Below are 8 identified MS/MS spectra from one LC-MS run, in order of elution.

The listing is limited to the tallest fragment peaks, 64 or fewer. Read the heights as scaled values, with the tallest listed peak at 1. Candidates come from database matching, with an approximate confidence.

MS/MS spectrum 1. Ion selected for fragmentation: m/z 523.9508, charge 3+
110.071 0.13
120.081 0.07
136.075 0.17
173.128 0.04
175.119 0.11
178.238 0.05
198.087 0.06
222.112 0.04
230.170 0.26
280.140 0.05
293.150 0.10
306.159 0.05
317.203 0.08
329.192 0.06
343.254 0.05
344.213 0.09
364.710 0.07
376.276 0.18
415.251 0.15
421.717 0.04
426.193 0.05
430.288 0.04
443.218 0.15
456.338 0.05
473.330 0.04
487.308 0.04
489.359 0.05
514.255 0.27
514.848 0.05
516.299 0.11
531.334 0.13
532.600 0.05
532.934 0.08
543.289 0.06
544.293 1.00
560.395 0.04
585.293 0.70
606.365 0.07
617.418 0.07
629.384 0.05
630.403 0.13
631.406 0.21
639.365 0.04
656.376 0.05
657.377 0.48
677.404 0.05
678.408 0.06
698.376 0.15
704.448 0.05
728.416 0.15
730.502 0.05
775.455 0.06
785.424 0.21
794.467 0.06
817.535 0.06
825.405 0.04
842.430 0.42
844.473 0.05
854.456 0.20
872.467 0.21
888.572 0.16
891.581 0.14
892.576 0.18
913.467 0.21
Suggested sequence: [TMT6plex]-NAEIAGSIAAHMR 0.99
Chemical formula: C63[13C]4H113N20[15N]O20S | Theoretical neutral mass: 1568.8296 Da | Intensity explained: 66% | Order not shown by the fragments: G6-S7
Peak identities: 110.071: immonium H, 175.119: y1, 222.112: y3++, 230.170: tag ion, 280.140: int AAH, 293.150: y5++, 306.159: y2, 344.213: b1, 415.251: b2, 421.717: y8++, 426.193: y3-NH3, 443.218: y3, 514.255: y4, 516.299: a3, 544.293: b3, 585.293: y5, 629.384: a4, 639.365: b4-H2O, 657.377: b4, 698.376: y6, 728.416: b5, 785.424: precursor++, 825.405: y8-NH3, 842.430: y8, 844.473: a7, 854.456: b7-H2O, 872.467: b7, 913.467: y9

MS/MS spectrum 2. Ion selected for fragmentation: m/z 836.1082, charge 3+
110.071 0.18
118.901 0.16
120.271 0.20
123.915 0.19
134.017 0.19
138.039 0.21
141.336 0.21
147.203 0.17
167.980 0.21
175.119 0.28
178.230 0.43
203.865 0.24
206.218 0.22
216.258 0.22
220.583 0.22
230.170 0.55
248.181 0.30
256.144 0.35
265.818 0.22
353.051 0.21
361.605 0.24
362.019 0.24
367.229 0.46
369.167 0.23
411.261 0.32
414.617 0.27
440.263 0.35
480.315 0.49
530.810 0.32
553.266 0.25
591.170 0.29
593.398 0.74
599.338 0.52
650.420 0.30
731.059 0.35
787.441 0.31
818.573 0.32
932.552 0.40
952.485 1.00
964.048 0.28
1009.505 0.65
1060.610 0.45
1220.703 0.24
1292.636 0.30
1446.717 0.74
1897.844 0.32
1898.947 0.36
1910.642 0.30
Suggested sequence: [TMT6plex]-HLLGPGQQPGPWGPEQASPPAR 0.99
Chemical formula: C110[13C]4H173N32[15N]O31 | Theoretical neutral mass: 2505.3080 Da | Intensity explained: 48% | Order not shown by the fragments: P5-Q7, P9-G10, P11-W12, P14-S18, P19-A21
Peak identities: 110.071: immonium H, 175.119: y1, 230.170: tag ion, 367.229: b1, 440.263: y4, 480.315: b2, 530.810: b8++, 593.398: b3, 599.338: b10-NH3++, 650.420: b4, 932.552: b7, 952.485: y9, 1009.505: y10, 1060.610: b8, 1292.636: y12, 1446.717: y14

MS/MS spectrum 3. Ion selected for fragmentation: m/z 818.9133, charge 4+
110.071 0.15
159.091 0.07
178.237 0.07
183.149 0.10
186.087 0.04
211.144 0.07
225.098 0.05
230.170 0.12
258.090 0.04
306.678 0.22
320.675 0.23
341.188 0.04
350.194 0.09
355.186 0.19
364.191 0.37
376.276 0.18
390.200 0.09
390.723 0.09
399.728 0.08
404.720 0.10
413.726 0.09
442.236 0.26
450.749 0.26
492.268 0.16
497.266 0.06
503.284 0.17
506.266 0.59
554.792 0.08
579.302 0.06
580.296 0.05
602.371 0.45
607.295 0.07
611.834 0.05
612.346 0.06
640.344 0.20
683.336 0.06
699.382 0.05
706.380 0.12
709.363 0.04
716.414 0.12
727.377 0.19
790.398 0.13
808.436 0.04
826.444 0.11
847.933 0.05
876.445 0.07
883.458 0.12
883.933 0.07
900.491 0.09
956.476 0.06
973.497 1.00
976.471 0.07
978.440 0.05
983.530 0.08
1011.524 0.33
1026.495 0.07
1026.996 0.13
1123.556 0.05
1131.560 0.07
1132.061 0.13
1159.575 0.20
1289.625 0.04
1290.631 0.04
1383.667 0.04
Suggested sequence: [TMT6plex]-C[Carbamidomethyl]LHSVGQPLTGQGEPVSHWPC[Carbamidomethyl]NPEK[TMT6plex] 0.99
Chemical formula: C137[13C]8H224N38[15N]2O42S2 | Theoretical neutral mass: 3271.6272 Da | Intensity explained: 81% | Order not shown by the fragments: T10-E14, P15-V16, S17-H18, P23-E24
Peak identities: 110.071: immonium H, 159.091: immonium W, 183.149: int PL-CO, 186.087: int GQ, 211.144: int PL, 225.098: int HS, 230.170: tag ion, 258.090: int PC[Carbamidomethyl], 320.675: b3++, 350.194: y4-NH3++, 355.186: b4-H2O++, 364.191: b4++, 376.276: y1, 390.200: b1, 404.720: b5-H2O++, 413.726: b5++, 442.236: b6++, 503.284: b2, 506.266: b7++, 554.792: b8++, 580.296: y7++, 602.371: y3, 607.295: int PVSHW, 612.346: a3, 640.344: b3, 683.336: y9-H2O++, 699.382: y4-NH3, 709.363: b4-H2O, 716.414: y4, 727.377: b4, 790.398: y11++, 808.436: b5-H2O, 826.444: b5, 876.445: y5, 883.458: b6, 956.476: y6-NH3, 973.497: y6, 983.530: a7, 1011.524: b7, 1026.495: y16++, 1026.996: y16++ M+1, 1131.560: y18++, 1132.061: y18++ M+1, 1159.575: y7, 1383.667: y9

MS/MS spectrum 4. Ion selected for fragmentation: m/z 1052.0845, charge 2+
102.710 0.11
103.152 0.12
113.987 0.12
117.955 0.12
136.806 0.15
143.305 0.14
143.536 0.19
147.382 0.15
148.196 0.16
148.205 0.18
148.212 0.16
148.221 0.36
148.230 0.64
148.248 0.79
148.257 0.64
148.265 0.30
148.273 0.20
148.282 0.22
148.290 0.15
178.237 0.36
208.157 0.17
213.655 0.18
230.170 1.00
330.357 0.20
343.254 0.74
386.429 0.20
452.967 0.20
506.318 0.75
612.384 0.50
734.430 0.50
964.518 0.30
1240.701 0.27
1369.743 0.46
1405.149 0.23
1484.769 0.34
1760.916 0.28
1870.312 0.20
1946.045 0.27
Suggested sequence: [TMT6plex]-LYIDETVNSNIPINLR 0.90
Chemical formula: C91[13C]4H156N23[15N]O29 | Theoretical neutral mass: 2102.1575 Da | Intensity explained: 43% | Order not shown by the fragments: V7-I11, P12-R16
Peak identities: 230.170: tag ion, 343.254: b1, 506.318: b2, 612.384: y5, 734.430: b4, 964.518: b6, 1240.701: y11, 1369.743: y12, 1484.769: y13, 1760.916: y15

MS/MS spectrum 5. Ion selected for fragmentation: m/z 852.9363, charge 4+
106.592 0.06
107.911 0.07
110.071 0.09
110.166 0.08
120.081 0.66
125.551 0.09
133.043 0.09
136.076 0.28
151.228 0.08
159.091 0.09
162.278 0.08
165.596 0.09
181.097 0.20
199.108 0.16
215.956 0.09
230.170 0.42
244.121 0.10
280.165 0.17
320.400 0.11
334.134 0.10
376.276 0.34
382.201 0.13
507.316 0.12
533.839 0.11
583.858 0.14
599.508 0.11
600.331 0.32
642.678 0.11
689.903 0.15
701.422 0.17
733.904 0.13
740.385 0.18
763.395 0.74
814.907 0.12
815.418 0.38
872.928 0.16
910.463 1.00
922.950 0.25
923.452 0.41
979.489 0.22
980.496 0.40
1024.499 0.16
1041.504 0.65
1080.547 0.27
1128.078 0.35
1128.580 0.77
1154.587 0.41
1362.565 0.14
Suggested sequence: [TMT6plex]-NQAGYFMLPTVITDIK[TMT6plex]DESC[Carbamidomethyl]C[Carbamidomethyl]MK[TMT6plex] 0.90
Chemical formula: C140[13C]12H245N32[15N]3O44S4 | Theoretical neutral mass: 3407.7206 Da | Intensity explained: 65% | Order not shown by the fragments: N1-G4, P9-V11, T13-D14, I15-C21
Peak identities: 120.081: immonium F, 133.043: immonium C(cam), 136.076: immonium Y, 181.097: int PT-H2O, 199.108: int PT, 230.170: tag ion, 376.276: y1, 507.316: y2, 600.331: b4, 763.395: b5, 814.907: y9++, 910.463: b6, 922.950: y11++, 923.452: y11++ M+1, 979.489: y12++, 1041.504: b7, 1128.078: y15++, 1128.580: y15++ M+1, 1154.587: b8

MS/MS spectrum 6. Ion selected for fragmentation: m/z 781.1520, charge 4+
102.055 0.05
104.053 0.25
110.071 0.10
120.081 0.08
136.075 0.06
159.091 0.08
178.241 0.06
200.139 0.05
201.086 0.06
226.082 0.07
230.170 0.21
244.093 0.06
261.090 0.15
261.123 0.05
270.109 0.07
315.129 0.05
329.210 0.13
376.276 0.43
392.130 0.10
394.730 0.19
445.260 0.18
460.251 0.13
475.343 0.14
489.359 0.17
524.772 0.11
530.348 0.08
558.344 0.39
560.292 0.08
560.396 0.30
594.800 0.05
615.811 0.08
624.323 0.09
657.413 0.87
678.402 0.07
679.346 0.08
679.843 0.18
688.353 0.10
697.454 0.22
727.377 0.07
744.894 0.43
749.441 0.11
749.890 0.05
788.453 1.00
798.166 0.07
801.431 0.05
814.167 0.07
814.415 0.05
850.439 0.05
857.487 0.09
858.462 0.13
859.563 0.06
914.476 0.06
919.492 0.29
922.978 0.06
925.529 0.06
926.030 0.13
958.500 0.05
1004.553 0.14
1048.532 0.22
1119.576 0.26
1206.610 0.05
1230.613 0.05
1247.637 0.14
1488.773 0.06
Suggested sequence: [TMT6plex]-SQIVMMEASAENILQQDFC[Carbamidomethyl]HAIK[TMT6plex] 0.99
Chemical formula: C129[13C]8H223N33[15N]2O41S3 | Theoretical neutral mass: 3120.5812 Da | Intensity explained: 79% | Order not shown by the fragments: S1-Q2
Peak identities: 102.055: immonium E, 104.053: immonium M, 110.071: immonium H, 120.081: immonium F, 201.086: int EA, 226.082: int EN-H2O, 230.170: tag ion, 244.093: int EN, 261.090: int ME, 315.129: int AEN, 376.276: y1, 392.130: int MME, 445.260: b2, 489.359: y2, 530.348: a3, 558.344: b3, 560.292: y7++, 560.396: y3, 615.811: y8-NH3++, 624.323: y8++, 657.413: b4, 679.346: y9-H2O++, 679.843: y9-NH3++, 688.353: y9++, 697.454: y4, 744.894: y10++, 788.453: b5, 801.431: y11++, 857.487: y5, 858.462: y12++, 919.492: b6, 922.978: y13++, 958.500: y14++, 1004.553: y6, 1048.532: b7, 1119.576: b8, 1206.610: b9, 1230.613: y8-NH3, 1247.637: y8, 1488.773: y10

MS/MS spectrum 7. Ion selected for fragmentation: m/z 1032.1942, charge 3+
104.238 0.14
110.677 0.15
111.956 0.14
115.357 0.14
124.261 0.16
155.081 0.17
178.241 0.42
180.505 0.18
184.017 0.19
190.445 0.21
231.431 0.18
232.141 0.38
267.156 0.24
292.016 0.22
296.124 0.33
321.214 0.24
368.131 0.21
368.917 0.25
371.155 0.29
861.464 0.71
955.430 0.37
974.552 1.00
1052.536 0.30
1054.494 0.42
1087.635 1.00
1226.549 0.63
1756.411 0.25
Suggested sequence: [TMT6plex]-LFENQLIGPESIANIGDVMFTGTADGR 0.90
Chemical formula: C133[13C]4H217N34[15N]O44S | Theoretical neutral mass: 3093.5644 Da | Intensity explained: 56% | Order not shown by the fragments: L1-Q5, G8-I15, G16-D17, M19-D25, G26-R27
Peak identities: 155.081: int GP, 232.141: y2, 371.155: int GPES, 861.464: b5, 955.430: y9, 974.552: b6, 1054.494: y10, 1087.635: b7, 1226.549: y12

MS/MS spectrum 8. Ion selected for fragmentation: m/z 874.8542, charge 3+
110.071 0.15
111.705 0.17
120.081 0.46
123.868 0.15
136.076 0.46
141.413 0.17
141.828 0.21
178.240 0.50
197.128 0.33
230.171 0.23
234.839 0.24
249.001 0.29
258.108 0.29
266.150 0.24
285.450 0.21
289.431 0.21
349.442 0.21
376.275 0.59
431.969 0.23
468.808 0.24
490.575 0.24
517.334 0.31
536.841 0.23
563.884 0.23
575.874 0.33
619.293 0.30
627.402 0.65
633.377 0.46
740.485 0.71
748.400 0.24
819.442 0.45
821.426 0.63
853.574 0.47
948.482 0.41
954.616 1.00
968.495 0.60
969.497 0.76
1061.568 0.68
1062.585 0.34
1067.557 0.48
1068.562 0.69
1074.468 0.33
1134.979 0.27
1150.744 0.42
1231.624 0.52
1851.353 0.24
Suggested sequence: [TMT6plex]-GLQVLLTPVLANILEADQEK[TMT6plex] 0.99
Chemical formula: C113[13C]8H206N26[15N]2O35 | Theoretical neutral mass: 2621.5409 Da | Intensity explained: 36% | Order not shown by the fragments: G1-V4, P8-V9, L10-I13, Q18-E19
Peak identities: 230.171: tag ion, 376.275: y1, 627.402: b4, 633.377: y3, 740.485: b5, 748.400: y4, 819.442: y5, 853.574: b6, 948.482: y6, 954.616: b7, 1061.568: y7, 1150.744: b9

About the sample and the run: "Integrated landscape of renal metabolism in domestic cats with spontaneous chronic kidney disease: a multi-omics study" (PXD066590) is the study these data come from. Taxonomy: Felis catus. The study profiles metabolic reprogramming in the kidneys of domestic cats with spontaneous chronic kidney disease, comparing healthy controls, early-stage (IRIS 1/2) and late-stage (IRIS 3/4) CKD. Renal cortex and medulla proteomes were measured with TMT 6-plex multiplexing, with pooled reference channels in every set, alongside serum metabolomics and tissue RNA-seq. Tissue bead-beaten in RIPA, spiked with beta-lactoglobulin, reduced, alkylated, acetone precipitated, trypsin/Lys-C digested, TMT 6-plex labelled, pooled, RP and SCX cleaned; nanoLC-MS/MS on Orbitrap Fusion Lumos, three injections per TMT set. Sample details: material: kidney medulla. Enzyme used for proteolysis: trypsin. The instrument in this experiment was Orbitrap Fusion Lumos.